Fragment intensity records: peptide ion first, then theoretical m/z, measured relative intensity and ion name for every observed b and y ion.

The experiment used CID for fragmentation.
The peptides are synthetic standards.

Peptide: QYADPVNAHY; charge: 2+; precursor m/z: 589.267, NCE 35
-----
> 182.081 : 6 "y1"
> 292.129 : 53 "b2"
> 302.148 : 1 "y5 2+"
> 319.140 : 33 "y2"
> 350.674 : 154 "y6 2+"
> 363.166 : 27 "b3"
> 390.177 : 46 "y3"
> 408.188 : 52 "y7 2+"
> 443.706 : 45 "y8 2+"
> 478.193 : 63 "b4"
> 498.730 : 41 "b9 2+"
> 504.220 : 175 "y4"
> 525.238 : 10 "y9 2+"
> 575.246 : 6 "b5"
> 603.289 : 16 "y5"
> 674.314 : 11 "b6"
> 700.341 : 999 "y6"
> 788.357 : 2 "b7"
> 815.368 : 107 "y7"
> 859.394 : 6 "b8"
> 886.405 : 153 "y8"
> 996.453 : 5 "b9"
> 1049.469 : 4 "y9"
-----

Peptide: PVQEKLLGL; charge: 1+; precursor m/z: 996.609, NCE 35
-----
> 325.187 : 35 "b3"
> 415.292 : 1 "y4"
> 454.230 : 84 "b4"
> 543.386 : 35 "y5"
> 582.325 : 203 "b5"
> 672.429 : 30 "y6"
> 695.409 : 316 "b6"
> 800.488 : 21 "y7"
> 808.493 : 999 "b7"
> 865.514 : 397 "b8"
> 899.556 : 4 "y8"
-----

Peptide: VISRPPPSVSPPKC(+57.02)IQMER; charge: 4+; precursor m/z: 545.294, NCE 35
-----
> 175.119 : 10 "y1"
> 213.160 : 146 "b2"
> 218.105 : 5 "y3 2+"
> 228.650 : 11 "b4 2+"
> 277.176 : 12 "b5 2+"
> 282.134 : 4 "y4 2+"
> 300.192 : 16 "b3"
> 304.162 : 9 "y2"
> 322.162 : 1 "y7 3+"
> 325.703 : 41 "b6 2+"
> 338.676 : 4 "y5 2+"
> 354.513 : 6 "y8 3+"
> 374.229 : 40 "b7 2+"
> 386.863 : 148 "y9 3+"
> 415.874 : 96 "y10 3+"
> 417.745 : 29 "b8 2+"
> 418.691 : 27 "y6 2+"
> 435.202 : 38 "y3"
> 448.266 : 8 "b13 3+"
> 456.293 : 90 "b4"
> 467.279 : 145 "b9 2+"
> 482.739 : 22 "y7 2+"
> 501.610 : 77 "b14 3+"
> 510.259 : 16 "y13 3+"
> 510.795 : 143 "b10 2+"
> 531.265 : 131 "y8 2+"
> 539.304 : 40 "b15 3+"
> 553.346 : 6 "b5"
> 559.322 : 9 "b11 2+"
> 563.261 : 26 "y4"
> 574.960 : 126 "y15 3+"
> 579.792 : 499 "y9 2+"
> 581.991 : 35 "b16 3+"
> 623.308 : 582 "y10 2+"
> 625.671 : 8 "b17 3+"
> 626.994 : 38 "y16 3+"
> 650.398 : 999 "b6"
> 656.005 : 958 "y17 3+"
> 668.685 : 5 "b18 3+"
> 671.896 : 6 "b13 2+"
> 672.842 : 38 "y11 2+"
> 676.345 : 12 "y5"
> 693.699 : 199 "y18 3+"
> 716.358 : 118 "y12 2+"
> 747.451 : 11 "b7"
> 751.911 : 32 "b14 2+"
> 764.884 : 55 "y13 2+"
> 808.453 : 22 "b15 2+"
> 813.411 : 4 "y14 2+"
> 834.483 : 47 "b8"
> 836.375 : 14 "y6"
> 861.937 : 12 "y15 2+"
> 872.482 : 8 "b16 2+"
> 933.552 : 57 "b9"
> 939.987 : 1 "y16 2+"
> 964.470 : 1 "y7"
> 1002.524 : 8 "b18 2+"
> 1020.584 : 11 "b10"
> 1158.576 : 1 "y9"
-----

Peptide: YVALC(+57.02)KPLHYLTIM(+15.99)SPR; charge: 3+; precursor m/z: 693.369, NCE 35
-----
> 263.139 : 69 "b2"
> 272.172 : 10 "y2"
> 334.176 : 79 "b3"
> 359.204 : 14 "y3"
> 368.197 : 1 "b6 2+"
> 417.231 : 3 "y7 2+"
> 447.260 : 38 "b4"
> 473.265 : 23 "b8 2+"
> 506.239 : 49 "y4"
> 541.794 : 105 "b9 2+"
> 567.292 : 39 "y9 2+"
> 607.291 : 27 "b5"
> 619.323 : 105 "y5"
> 623.326 : 134 "b10 2+"
> 672.361 : 380 "y11 2+"
> 679.868 : 114 "b11 2+"
> 720.371 : 149 "y6"
> 730.392 : 42 "b12 2+"
> 735.386 : 14 "b6"
> 736.408 : 82 "y12 2+"
> 786.934 : 55 "b13 2+"
> 816.423 : 309 "y13 2+"
> 832.439 : 1 "b7"
> 833.455 : 172 "y7"
> 860.452 : 28 "b14 2+"
> 872.966 : 195 "y14 2+"
> 908.484 : 999 "y15 2+"
> 945.523 : 17 "b8"
> 952.494 : 1 "b16 2+"
> 958.018 : 35 "y16 2+"
> 996.518 : 117 "y8"
> 1082.582 : 25 "b9"
> 1133.577 : 12 "y9"
> 1245.645 : 1 "b10"
> 1246.661 : 3 "y10"
> 1343.714 : 15 "y11"
-----

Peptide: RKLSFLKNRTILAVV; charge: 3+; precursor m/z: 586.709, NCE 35
-----
> 217.155 : 48 "y2"
> 243.163 : 11 "b4 2+"
> 285.203 : 35 "b2"
> 288.192 : 18 "y3"
> 373.240 : 91 "b6 2+"
> 386.258 : 31 "y7 2+"
> 398.287 : 87 "b3"
> 401.276 : 39 "y4"
> 437.287 : 50 "b7 2+"
> 443.279 : 24 "y8 2+"
> 485.319 : 62 "b4"
> 494.309 : 47 "b8 2+"
> 507.327 : 23 "y9 2+"
> 514.360 : 336 "y5"
> 572.359 : 109 "b9 2+"
> 615.408 : 19 "y6"
> 622.883 : 28 "b10 2+"
> 632.388 : 20 "b5"
> 637.403 : 6 "y11 2+"
> 679.425 : 163 "b11 2+"
> 735.967 : 258 "b12 2+"
> 745.472 : 37 "b6"
> 771.486 : 999 "b13 2+"
> 771.509 : 999 "y7"
> 801.509 : 21 "y14 2+"
> 821.020 : 939 "b14 2+"
> 873.567 : 16 "b7"
> 885.552 : 28 "y8"
> 987.610 : 18 "b8"
> 1013.647 : 19 "y9"
> 1126.731 : 1 "y10"
> 1143.711 : 3 "b9"
> 1273.799 : 1 "y11"
-----

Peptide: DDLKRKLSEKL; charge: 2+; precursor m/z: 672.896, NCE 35
-----
> 231.061 : 5 "b2"
> 260.197 : 60 "y2"
> 295.181 : 3 "y5 2+"
> 344.145 : 7 "b3"
> 359.229 : 4 "y6 2+"
> 389.239 : 17 "y3"
> 437.279 : 10 "y7 2+"
> 472.240 : 14 "b4"
> 476.271 : 95 "y4"
> 478.780 : 19 "b8 2+"
> 501.327 : 64 "y8 2+"
> 543.301 : 134 "b9 2+"
> 557.869 : 495 "y9 2+"
> 589.356 : 51 "y5"
> 607.349 : 999 "b10 2+"
> 615.382 : 442 "y10 2+"
> 628.341 : 50 "b5"
> 717.451 : 32 "y6"
> 756.436 : 42 "b6"
> 869.520 : 102 "b7"
> 873.552 : 58 "y7"
> 956.552 : 24 "b8"
> 1001.647 : 17 "y8"
> 1085.595 : 146 "b9"
> 1114.731 : 2 "y9"
> 1213.690 : 1 "b10"
-----

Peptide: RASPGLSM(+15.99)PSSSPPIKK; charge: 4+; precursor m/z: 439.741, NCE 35
-----
> 130.102 : 3 "y3 3+"
> 138.108 : 1 "y2 2+"
> 147.113 : 8 "y1"
> 158.092 : 2 "b3 2+"
> 194.804 : 1 "y5 3+"
> 206.619 : 26 "b4 2+"
> 223.815 : 1 "y6 3+"
> 228.146 : 18 "b2"
> 235.130 : 59 "b5 2+"
> 243.176 : 4 "y4 2+"
> 252.825 : 2 "y7 3+"
> 275.208 : 4 "y2"
> 281.836 : 1 "y8 3+"
> 291.672 : 243 "b6 2+"
> 291.702 : 243 "y5 2+"
> 314.187 : 128 "y9 3+"
> 315.178 : 108 "b3"
> 335.188 : 161 "b7 2+"
> 335.218 : 161 "y6 2+"
> 363.199 : 98 "y10 3+"
> 378.734 : 9 "y7 2+"
> 388.292 : 10 "y3"
> 392.209 : 599 "y11 3+"
> 408.705 : 189 "b8 2+"
> 412.230 : 14 "b4"
> 422.250 : 64 "y8 2+"
> 429.904 : 118 "y12 3+"
> 448.911 : 5 "y13 3+"
> 457.232 : 4 "b9 2+"
> 469.252 : 379 "b5"
> 470.777 : 999 "y9 2+"
> 481.262 : 104 "y14 3+"
> 485.345 : 132 "y4"
> 500.748 : 9 "b10 2+"
> 510.273 : 18 "y15 3+"
> 533.952 : 5 "y16 3+"
> 537.284 : 18 "b16 3+"
> 544.264 : 327 "b11 2+"
> 544.294 : 327 "y10 2+"
> 582.336 : 387 "b6"
> 582.397 : 387 "y5"
> 587.780 : 915 "b12 2+"
> 587.810 : 915 "y11 2+"
> 636.306 : 7 "b13 2+"
> 644.352 : 181 "y12 2+"
> 669.368 : 40 "b7"
> 669.429 : 40 "y6"
> 672.863 : 128 "y13 2+"
> 721.390 : 6 "y14 2+"
> 741.375 : 2 "b15 2+"
> 756.461 : 11 "y7"
> 800.424 : 1 "y16 2+"
> 816.403 : 27 "b8"
> 843.493 : 2 "y8"
> 940.546 : 3 "y9"
-----

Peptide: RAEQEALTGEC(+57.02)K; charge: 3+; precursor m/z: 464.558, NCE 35
-----
> 147.113 : 22 "y1"
> 154.075 : 3 "y2 2+"
> 228.146 : 39 "b2"
> 243.127 : 23 "b4 2+"
> 247.107 : 9 "y4 2+"
> 297.631 : 265 "y5 2+"
> 307.143 : 248 "y2"
> 307.648 : 248 "b5 2+"
> 343.167 : 283 "b6 2+"
> 354.173 : 164 "y6 2+"
> 357.188 : 46 "b3"
> 389.692 : 38 "y7 2+"
> 399.709 : 704 "b7 2+"
> 436.186 : 117 "y3"
> 450.233 : 999 "b8 2+"
> 454.213 : 35 "y8 2+"
> 478.743 : 43 "b9 2+"
> 485.247 : 101 "b4"
> 493.208 : 745 "y4"
> 518.242 : 8 "y9 2+"
> 543.265 : 39 "b10 2+"
> 582.764 : 12 "y10 2+"
> 594.255 : 644 "y5"
> 614.289 : 322 "b5"
> 618.282 : 4 "y11 2+"
> 623.280 : 85 "b11 2+"
> 685.326 : 378 "b6"
> 707.339 : 209 "y6"
> 778.376 : 11 "y7"
> 798.410 : 136 "b7"
> 907.419 : 5 "y8"
-----

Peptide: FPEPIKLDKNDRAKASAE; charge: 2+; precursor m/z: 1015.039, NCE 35
-----
> 374.171 : 46 "b3"
> 377.167 : 8 "y4"
> 471.224 : 10 "b4"
> 481.239 : 10 "y9 2+"
> 505.262 : 30 "y5"
> 545.286 : 11 "y10 2+"
> 576.299 : 34 "y6"
> 584.308 : 47 "b5"
> 649.343 : 12 "b11 2+"
> 659.341 : 20 "y12 2+"
> 712.403 : 92 "b6"
> 723.389 : 73 "y13 2+"
> 727.394 : 34 "b12 2+"
> 732.400 : 418 "y7"
> 825.487 : 62 "b7"
> 826.960 : 276 "b14 2+"
> 828.457 : 778 "y15 2+"
> 847.427 : 95 "y8"
> 862.478 : 170 "b15 2+"
> 892.979 : 238 "y16 2+"
> 905.994 : 115 "b16 2+"
> 940.514 : 636 "b8"
> 941.505 : 999 "y17 2+"
> 941.513 : 999 "b17 2+"
> 961.470 : 343 "y9"
> 1068.609 : 57 "b9"
> 1089.565 : 653 "y10"
> 1182.652 : 23 "b10"
> 1204.592 : 298 "y11"
> 1297.679 : 265 "b11"
> 1317.676 : 236 "y12"
> 1445.771 : 128 "y13"
> 1453.780 : 29 "b12"
> 1524.817 : 15 "b13"
> 1558.855 : 16 "y14"
> 1652.912 : 10 "b14"
> 1655.907 : 113 "y15"
> 1784.950 : 28 "y16"
-----